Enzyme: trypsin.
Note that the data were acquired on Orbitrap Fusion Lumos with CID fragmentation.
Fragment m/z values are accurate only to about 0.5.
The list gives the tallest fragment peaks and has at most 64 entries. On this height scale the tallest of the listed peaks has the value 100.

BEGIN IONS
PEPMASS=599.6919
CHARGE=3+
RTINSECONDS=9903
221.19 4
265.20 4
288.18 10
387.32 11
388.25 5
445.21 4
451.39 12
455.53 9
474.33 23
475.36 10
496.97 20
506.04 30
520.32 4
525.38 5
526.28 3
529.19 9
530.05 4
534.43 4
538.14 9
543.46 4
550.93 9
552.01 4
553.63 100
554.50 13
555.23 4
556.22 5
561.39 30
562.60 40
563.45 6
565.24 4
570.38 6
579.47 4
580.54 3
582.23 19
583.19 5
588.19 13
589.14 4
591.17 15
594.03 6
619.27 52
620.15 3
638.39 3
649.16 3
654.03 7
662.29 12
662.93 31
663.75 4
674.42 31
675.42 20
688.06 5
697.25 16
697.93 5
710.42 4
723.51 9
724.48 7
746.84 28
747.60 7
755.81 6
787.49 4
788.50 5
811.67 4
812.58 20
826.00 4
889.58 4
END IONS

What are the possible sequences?
[TMTpro]-TFGIWTLLSSVIR - 0.99

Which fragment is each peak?
288.18 -> y2, 387.32 -> y3, 474.33 -> y4, 561.39 -> y5, 674.42 -> y6, 787.49 -> y7, 538.14 -> y9(2+), 723.51 -> b4, 455.53 -> b5(2+), 506.04 -> b6(2+), 562.60 -> b7(2+), 619.27 -> b8(2+), 662.29 -> b9(2+), 496.97 -> b6-18(2+), 553.63 -> b7-18(2+), 525.38 -> a2